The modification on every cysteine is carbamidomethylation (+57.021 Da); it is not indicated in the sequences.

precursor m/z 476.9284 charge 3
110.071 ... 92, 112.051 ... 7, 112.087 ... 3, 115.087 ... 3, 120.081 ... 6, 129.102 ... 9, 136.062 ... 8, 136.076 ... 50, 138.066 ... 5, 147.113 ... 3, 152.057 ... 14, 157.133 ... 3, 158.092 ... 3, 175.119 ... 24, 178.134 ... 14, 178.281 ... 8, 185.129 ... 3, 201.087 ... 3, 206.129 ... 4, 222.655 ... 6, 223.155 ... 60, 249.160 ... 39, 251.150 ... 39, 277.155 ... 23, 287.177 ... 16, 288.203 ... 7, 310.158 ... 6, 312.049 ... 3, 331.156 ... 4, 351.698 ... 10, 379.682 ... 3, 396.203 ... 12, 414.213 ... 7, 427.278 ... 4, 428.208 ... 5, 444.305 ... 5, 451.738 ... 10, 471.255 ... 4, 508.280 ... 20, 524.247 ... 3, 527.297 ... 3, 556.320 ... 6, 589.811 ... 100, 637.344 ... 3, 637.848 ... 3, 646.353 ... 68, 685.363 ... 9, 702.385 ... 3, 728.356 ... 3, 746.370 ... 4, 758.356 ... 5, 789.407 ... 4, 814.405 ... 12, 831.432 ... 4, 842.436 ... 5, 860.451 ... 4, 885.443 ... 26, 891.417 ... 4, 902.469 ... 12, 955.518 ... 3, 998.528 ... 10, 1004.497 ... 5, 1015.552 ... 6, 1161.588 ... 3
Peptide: HLYLAEEERLR [90%]
Calculated monoisotopic mass: 1427.7521 Da; Precursor error: +7.9 ppm; Matched intensity: 83%; Bond coverage: 10 of 10; From protein: Thyroid transcription factor 1-associated protein 26 (Ccdc59, Q8R2N0); Location: 95-105; Taxon: Mus musculus; Observed mass: 1427.763 Da
Interpreted peaks: 110.071 (imm. H); 112.087 (imm. R-NH3); 136.076 (imm. Y); 157.133 (int. LA-CO); 158.092 (y1-NH3); 175.119 (y1); 185.129 (int. LA); 201.087 (int. AE); 222.655 (y3 2+); 223.155 (a2); 249.160 (int. LY-CO); 251.150 (b2); 277.155 (int. LY); 287.177 (y4 2+); 288.203 (y2); 351.698 (y5 2+); 396.203 (b3-H2O); 414.213 (b3); 427.278 (y3-NH3); 444.305 (y3); 451.738 (y7 2+); 508.280 (y8 2+); 527.297 (b4); 556.320 (y4-NH3); 589.811 (y9 2+); 637.344 (y10-H2O 2+); 637.848 (y10-H2O 2+ 13C); 646.353 (y10 2+); 685.363 (y5-NH3); 702.385 (y5); 814.405 (y6-NH3); 831.432 (y6); 885.443 (y7-NH3); 902.469 (y7); 998.528 (y8-NH3); 1015.552 (y8); 1161.588 (y9-NH3)

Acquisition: The sample was obtained from Mus musculus. Enzyme: trypsin. Instrument and fragmentation method: LTQ Orbitrap, HCD.